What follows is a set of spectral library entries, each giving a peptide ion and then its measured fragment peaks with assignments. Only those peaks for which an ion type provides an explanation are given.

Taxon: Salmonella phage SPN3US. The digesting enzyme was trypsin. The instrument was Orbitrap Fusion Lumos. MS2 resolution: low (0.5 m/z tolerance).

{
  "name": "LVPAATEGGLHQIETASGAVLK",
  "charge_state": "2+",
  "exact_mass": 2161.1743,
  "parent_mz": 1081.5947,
  "peakList": [[1253.82, 0.09, "y12+"], [1116.79, 0.06, "y11+"], [1072.59, 0.06, "parent-H2O++"], [988.63, 0.08, "y10+"], [975.65, 1.00, "y20++"], [966.63, 0.13, "y20-H2O++"], [891.51, 0.08, "b10-H2O+ or y18++"], [875.64, 0.07, "y9+"], [857.54, 0.05, "y9-H2O+"], [856.24, 0.07, "y17++"], [796.44, 0.17, "b9+"], [746.49, 0.08, "y8+"], [712.61, 0.05, "y14++"], [574.34, 0.10, "y6+"], [553.41, 0.04, "b6+"], [487.31, 0.05, "y5+"], [470.28, 0.07, "y5-NH3+"], [469.27, 0.04, "y5-H2O+"], [452.27, 0.07, "b5+"], [430.22, 0.04, "y4+"], [359.39, 0.10, "y3+"], [353.28, 0.07, "a4+"], [341.16, 0.09, "y3-H2O+"], [310.28, 0.04, "b3+"], [260.33, 0.11, "y2+"], [243.15, 0.04, "y2-NH3+"], [213.21, 0.11, "b2+"], [185.20, 0.15, "a2+"], [147.10, 0.10, "y1+"], [129.21, 0.06, "y1-H2O+"]]
}
Probability correct: 0.99

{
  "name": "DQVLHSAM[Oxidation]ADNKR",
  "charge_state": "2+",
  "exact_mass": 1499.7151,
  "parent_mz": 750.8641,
  "peakList": [[1158.62, 0.10, "y10+"], [1045.50, 0.22, "y9+"], [909.54, 0.08, "y8+ M+1"], [908.44, 0.38, "y8+"], [821.48, 0.07, "y7+"], [741.89, 0.11, "parent-H2O++"], [680.47, 0.07, "b6+"], [603.24, 0.11, "y5+"], [593.37, 0.18, "b5+"], [580.00, 0.08, "y10++"], [565.28, 0.10, "a5+"], [532.35, 0.06, "y4+"], [523.35, 0.20, "y9++"], [514.31, 0.11, "y4-H2O+ or y9-H2O++"], [456.36, 0.05, "b4+"], [417.36, 0.32, "y3+"], [343.23, 0.70, "b3+"], [315.26, 0.05, "a3+"], [303.19, 0.07, "y2+"], [244.20, 1.00, "b2+"], [227.13, 0.10, "b2-NH3+"], [216.14, 0.06, "a2+"], [175.09, 0.28, "y1+"], [110.11, 0.21, "H immonium"]]
}
Probability correct: 0.99